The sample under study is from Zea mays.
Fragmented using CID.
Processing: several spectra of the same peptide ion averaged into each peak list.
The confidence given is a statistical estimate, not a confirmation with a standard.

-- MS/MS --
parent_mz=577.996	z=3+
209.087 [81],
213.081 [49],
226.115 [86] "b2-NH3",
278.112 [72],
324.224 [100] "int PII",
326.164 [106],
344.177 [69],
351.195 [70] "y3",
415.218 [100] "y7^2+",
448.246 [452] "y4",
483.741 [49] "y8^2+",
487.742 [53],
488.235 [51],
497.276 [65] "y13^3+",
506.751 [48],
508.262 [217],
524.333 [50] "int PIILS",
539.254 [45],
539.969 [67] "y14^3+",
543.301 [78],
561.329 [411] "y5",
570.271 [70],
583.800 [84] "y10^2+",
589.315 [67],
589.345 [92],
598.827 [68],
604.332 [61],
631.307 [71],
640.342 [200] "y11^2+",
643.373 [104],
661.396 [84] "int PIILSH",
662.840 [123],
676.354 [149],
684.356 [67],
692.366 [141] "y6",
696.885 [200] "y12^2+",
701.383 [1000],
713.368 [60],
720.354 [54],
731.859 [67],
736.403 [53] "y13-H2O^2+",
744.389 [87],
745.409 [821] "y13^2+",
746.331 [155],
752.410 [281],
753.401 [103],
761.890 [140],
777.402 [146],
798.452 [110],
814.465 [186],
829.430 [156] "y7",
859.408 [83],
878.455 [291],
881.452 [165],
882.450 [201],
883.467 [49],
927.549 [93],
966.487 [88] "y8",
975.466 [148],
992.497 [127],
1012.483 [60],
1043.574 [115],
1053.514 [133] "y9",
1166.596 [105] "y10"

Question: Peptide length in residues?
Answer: 15 residues in total.

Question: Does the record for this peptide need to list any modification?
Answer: No.

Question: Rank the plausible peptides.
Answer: NKPIILSHHMLPGFK
Estimated confidence: 99%